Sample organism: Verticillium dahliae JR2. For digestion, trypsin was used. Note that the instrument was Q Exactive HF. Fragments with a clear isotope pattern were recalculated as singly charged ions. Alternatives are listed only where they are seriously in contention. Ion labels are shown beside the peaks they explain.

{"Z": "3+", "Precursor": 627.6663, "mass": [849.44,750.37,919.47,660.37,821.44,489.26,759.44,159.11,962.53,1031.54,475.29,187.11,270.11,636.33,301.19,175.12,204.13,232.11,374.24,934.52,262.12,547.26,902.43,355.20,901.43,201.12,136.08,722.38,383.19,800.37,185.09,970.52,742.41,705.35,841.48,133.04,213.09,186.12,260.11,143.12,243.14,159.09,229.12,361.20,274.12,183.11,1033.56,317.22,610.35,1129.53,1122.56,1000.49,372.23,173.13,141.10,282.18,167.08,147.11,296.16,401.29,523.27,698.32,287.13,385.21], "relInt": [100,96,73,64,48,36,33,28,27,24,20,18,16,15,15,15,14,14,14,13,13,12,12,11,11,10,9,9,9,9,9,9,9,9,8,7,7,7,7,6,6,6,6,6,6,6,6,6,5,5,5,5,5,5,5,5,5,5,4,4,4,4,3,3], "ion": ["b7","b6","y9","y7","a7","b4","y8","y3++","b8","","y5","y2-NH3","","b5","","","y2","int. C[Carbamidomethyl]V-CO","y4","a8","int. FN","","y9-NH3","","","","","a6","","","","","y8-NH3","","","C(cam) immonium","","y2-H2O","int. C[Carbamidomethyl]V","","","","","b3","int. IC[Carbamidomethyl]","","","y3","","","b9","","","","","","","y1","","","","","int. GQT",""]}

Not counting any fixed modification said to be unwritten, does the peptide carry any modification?
Yes. The peptide carries the following: carbamidomethylation on C9.

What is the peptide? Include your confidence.
RGFQFNVIC[Carbamidomethyl]VGQTGLGK (prob. 99%)

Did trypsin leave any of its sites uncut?
The missed-cleavage count is 1, with no cut after R1.

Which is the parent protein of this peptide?
Septin-type G domain-containing protein (VDGE_07169, A0A444SAZ5), residues 32 to 48 (shared; other genes: 1).